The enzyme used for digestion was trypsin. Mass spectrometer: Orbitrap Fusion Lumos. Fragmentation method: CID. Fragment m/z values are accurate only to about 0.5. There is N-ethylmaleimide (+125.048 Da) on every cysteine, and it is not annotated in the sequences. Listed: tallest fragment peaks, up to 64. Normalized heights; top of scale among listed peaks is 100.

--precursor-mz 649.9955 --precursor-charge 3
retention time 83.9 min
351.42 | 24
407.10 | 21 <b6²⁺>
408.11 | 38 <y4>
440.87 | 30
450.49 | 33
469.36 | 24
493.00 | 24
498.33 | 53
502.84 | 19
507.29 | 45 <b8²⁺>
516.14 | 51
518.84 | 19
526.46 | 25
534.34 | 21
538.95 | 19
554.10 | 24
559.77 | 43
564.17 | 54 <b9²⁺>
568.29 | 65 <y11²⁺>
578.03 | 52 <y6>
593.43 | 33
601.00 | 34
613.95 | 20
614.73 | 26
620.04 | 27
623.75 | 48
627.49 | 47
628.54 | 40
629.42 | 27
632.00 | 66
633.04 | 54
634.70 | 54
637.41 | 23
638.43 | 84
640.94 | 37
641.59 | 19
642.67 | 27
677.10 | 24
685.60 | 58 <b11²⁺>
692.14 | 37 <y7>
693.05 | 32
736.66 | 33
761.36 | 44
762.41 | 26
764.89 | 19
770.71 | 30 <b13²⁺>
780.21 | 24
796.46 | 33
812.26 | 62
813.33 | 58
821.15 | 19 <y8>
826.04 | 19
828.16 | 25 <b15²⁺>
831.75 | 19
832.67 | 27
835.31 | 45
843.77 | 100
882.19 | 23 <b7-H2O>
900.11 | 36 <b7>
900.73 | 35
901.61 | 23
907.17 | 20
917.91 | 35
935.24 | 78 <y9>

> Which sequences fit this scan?
WRPEMISLNENGIGGFK
Match probability: 99%
Next best: none close

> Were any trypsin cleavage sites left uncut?
None.